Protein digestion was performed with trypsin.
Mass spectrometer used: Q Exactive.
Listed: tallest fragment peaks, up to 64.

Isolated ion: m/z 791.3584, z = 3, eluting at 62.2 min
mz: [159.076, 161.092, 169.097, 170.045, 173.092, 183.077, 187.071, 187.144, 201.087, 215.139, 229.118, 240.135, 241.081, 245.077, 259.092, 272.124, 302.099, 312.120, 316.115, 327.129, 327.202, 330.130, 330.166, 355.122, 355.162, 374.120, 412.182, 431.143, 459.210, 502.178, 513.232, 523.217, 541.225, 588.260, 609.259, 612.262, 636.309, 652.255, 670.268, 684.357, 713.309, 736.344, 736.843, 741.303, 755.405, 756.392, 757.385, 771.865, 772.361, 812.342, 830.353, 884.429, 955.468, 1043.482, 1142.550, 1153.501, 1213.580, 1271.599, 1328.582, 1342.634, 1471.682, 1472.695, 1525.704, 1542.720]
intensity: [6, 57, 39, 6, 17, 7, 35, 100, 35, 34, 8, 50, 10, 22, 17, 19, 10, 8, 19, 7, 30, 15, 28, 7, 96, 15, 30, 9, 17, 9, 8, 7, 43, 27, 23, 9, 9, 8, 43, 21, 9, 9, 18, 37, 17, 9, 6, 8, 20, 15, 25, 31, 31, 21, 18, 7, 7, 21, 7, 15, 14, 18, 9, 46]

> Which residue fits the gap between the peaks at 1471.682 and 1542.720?
A residue mass of 71.037, that of alanine (A), matches the observed gap of 71.038.

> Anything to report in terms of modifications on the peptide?
No, none.

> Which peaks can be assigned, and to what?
[(187.144, "a2+"), (355.162, "int PAAD"), (161.092, "y2+"), (240.135, "int APA"), (1542.720, "b14+"), (541.225, "int PAADGE"), (215.139, "b2+"), (327.202, "int PTK"), (412.182, "int PAADG"), (330.166, "b3+"), (830.353, "y9+"), (684.357, "int PTKEVE"), (1043.482, "b9+"), (1271.599, "b11+"), (272.124, "y3-H2O+"), (316.115, "int GEE"), (1472.695, "b13+ M+1"), (1142.550, "b10+"), (459.210, "b4+"), (374.120, "int DEE"), (1342.634, "b12+"), (812.342, "y9-H2O+"), (330.130, "int EAE"), (1471.682, "b13+"), (302.099, "int DGE"), (1525.704, "b14-NH3+"), (736.344, "b13++"), (636.309, "b11++"), (431.143, "int DGEE"), (771.865, "b14++"), (312.120, "int EAE-H2O")]

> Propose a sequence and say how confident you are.
TLDEEPTKEVEAEAPAADGEEAA
Match confidence: 99%